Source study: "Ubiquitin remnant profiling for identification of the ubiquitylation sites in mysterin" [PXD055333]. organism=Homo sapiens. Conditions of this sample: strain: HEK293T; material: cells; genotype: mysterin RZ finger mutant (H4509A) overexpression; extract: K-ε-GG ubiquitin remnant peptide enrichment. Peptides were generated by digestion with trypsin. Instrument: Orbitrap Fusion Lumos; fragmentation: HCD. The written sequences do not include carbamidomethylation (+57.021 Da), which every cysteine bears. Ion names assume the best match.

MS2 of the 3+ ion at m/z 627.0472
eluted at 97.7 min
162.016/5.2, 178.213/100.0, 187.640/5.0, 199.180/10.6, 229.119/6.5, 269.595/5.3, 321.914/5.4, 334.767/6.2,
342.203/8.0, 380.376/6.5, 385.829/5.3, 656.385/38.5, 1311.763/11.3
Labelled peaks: 199.180 is a2; 342.203 is b3; 656.385 is y11++; 1311.763 is y11
Peptide: IIDLLPK(+114.04)VEVALSNIK
Assignment confidence: 0.55
Competing matches: IIDLLPKVEVALSNIK(+114.04) (0.05); something unlisted (0.40)